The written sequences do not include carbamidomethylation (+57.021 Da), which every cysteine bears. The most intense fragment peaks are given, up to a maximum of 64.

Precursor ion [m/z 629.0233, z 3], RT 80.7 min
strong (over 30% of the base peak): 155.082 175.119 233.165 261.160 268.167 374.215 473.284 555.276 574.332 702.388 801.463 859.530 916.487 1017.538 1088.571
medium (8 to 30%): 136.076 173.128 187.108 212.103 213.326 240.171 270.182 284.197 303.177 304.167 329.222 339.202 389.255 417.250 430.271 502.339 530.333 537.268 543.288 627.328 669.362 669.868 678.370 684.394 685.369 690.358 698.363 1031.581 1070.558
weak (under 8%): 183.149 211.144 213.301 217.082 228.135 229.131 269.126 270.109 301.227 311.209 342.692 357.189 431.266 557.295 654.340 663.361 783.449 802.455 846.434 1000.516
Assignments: 175.119 (y1 +R) | 303.177 (y2 +Q) | 374.215 (y3 +A) | 473.284 (y4 +V) | 574.332 (y5 +T) | 702.388 (y6 +Q) | 801.463 (y7 +V) | 916.487 (y8 +D) | 1017.538 (y9 +T) | 1088.571 (y10 +A) | 678.370 (y13 2+ +PGL) | 261.160 (b2 +LF) | 417.250 (b4 +VG) | 530.333 (b5 +L) | 357.189 (y3-NH3) | 685.369 (y6-NH3) | 342.692 (y6-H2O 2+) | 783.449 (y7-H2O) | 1000.516 (y9-NH3) | 1070.558 (y10-H2O) | 669.362 (y13-H2O 2+) | 233.165 (a2) | 389.255 (a4) | 502.339 (a5) | 155.082 (int(PG)) | 183.149 (int(LP-CO)) | 211.144 (int(LP)) | 217.082 (int(TD)) | 228.135 (int(VQ)) | 268.167 (int(GLP)) | 270.182 (int(VGL)) | 304.167 (int(FVG)) | 339.202 (int(PGLA)) | 555.276 (int(PGLATD))
Candidates, best first:
1) LFVGLPGLATDVQTVAQR (0.99)
Molecular formula: C85H141N23O25; Share of listed intensity explained: 72%; Cleavages seen: 13 of 17; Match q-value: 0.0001; Source protein: Proteasome subunit beta (DPMN_057576, A0A9D4HEI1); Species: Dreissena polymorpha; Order taken from the database: L1-F2, V3-G4, P6-L8

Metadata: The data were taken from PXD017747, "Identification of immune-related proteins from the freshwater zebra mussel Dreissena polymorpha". Sample organism: Dreissena polymorpha. The proteins were cleaved with trypsin. Measurements were performed with Q Exactive HF as the instrument.